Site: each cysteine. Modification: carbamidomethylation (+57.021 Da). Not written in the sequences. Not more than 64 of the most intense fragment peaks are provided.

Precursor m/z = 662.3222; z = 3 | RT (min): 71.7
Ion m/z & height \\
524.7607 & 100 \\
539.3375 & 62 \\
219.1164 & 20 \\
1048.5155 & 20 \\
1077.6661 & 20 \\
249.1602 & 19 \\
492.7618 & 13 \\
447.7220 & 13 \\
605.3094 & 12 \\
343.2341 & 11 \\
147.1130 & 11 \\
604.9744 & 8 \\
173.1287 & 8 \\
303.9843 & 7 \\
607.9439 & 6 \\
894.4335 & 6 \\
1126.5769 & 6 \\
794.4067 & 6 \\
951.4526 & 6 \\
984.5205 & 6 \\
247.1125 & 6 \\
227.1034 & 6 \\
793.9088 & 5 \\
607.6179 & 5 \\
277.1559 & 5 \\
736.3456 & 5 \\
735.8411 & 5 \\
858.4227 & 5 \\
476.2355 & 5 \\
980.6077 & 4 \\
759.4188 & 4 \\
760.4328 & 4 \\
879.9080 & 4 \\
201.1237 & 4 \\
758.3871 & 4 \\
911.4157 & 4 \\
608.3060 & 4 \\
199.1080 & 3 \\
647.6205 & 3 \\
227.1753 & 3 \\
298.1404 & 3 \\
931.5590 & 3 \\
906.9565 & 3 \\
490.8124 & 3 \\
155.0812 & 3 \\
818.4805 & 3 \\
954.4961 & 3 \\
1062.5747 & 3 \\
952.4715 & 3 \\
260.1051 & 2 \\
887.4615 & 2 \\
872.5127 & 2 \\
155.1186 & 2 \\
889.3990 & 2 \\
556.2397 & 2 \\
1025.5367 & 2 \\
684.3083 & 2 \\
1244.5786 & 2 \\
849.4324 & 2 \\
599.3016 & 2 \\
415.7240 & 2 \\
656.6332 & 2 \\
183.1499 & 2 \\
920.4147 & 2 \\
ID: GDPEAFEETHLTSLDPVK
Match confidence: good
Molecular formula: C87H133N21O32
Species: Bos taurus
Observed mass: 1983.945 Da
Order not shown by the fragments: G1-D2, F6-H10, T12-D15, P16-V17
Peak annotations: 147.11 y1, 343.23 y3, 604.97 y16(3+), 605.31 y16(3+) isotope, 758.39 y13(2+), 759.42 y7, 793.91 y14(2+), 794.41 y14(2+) isotope, 849.43 y15-H2O(2+), 858.42 y15(2+), 872.51 y8, 906.96 y16(2+)

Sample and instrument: Sample source (organism): Bos taurus. Conditions of this sample: material: hypothalamic arcuate nucleus. The protease used was trypsin. Fragmentation: HCD; instrument: Q Exactive HF.